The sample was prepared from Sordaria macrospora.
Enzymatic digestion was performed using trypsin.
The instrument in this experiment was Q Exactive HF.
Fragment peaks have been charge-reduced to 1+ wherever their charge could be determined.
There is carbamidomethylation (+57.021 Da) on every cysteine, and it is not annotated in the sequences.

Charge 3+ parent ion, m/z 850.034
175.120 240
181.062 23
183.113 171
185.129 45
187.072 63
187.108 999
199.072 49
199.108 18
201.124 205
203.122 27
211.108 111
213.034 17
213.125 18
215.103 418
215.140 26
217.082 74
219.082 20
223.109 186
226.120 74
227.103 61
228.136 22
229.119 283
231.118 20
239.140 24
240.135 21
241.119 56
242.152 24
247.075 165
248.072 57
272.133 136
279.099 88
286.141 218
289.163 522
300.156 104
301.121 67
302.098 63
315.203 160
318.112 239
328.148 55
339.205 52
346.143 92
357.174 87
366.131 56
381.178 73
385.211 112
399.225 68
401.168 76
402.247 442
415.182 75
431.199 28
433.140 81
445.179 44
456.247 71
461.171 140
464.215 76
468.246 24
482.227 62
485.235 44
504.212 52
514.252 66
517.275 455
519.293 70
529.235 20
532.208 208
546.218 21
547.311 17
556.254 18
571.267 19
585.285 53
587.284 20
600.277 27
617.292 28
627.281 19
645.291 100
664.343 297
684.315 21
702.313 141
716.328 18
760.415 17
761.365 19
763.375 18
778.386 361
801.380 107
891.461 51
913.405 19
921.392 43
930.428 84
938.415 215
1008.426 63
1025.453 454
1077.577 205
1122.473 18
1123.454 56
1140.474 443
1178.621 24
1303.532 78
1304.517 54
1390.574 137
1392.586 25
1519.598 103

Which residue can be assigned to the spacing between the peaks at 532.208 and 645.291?
Delta = 113.083; match: leucine or isoleucine (L/I) (residue mass 113.084).

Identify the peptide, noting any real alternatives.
{"DVMDALGVEVESYDSCNFDINR": "99%"}

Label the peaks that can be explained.
175.120 is y1; 185.129 is AL internal; 187.072 is DA internal; 187.108 is a2; 199.072 is ES-H2O internal; 201.124 is VE-CO internal; 203.122 is VM-CO internal; 211.108 is VE-H2O internal; 215.103 is b2; 217.082 is ES internal; 219.082 is MD-CO internal; 228.136 is IN internal; 229.119 is VE internal; 231.118 is VM internal; 242.152 is ALG internal; 247.075 is MD internal; 248.072 is SC internal; 272.133 is y2-NH3; 279.099 is YD internal; 286.141 is GVE internal; 289.163 is y2; 300.156 is DAL internal; 318.112 is MDA internal; 346.143 is b3; 366.131 is SYD internal; 381.178 is y6-NH3++; 385.211 is GVEV internal; 399.225 is LGVE internal; 402.247 is y3; 431.199 is MDAL internal; 461.171 is b4; 504.212 is a5; 517.275 is y4; 532.208 is b5; 627.281 is b6-H2O; 645.291 is b6; 664.343 is y5; 702.313 is b7; 761.365 is y6-NH3; 778.386 is y6; 801.380 is b8; 921.392 is y7-NH3; 930.428 is b9; 938.415 is y7; 1008.426 is y8-NH3; 1025.453 is y8; 1122.473 is y9-H2O; 1123.454 is y9-NH3; 1140.474 is y9; 1303.532 is y10; 1390.574 is y11; 1519.598 is y12

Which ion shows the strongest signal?
The identity of the m/z 187.108 peak is a2: the first 2 residues (DV), charge 1+, minus CO.

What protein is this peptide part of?
Carboxypeptidase (SMACR_01911, A0A8S8ZX07), residues 416 to 437.

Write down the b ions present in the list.
b2, b3, b4, b5, b6, b7, b8 and b9.

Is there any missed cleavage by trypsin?
Count: 0.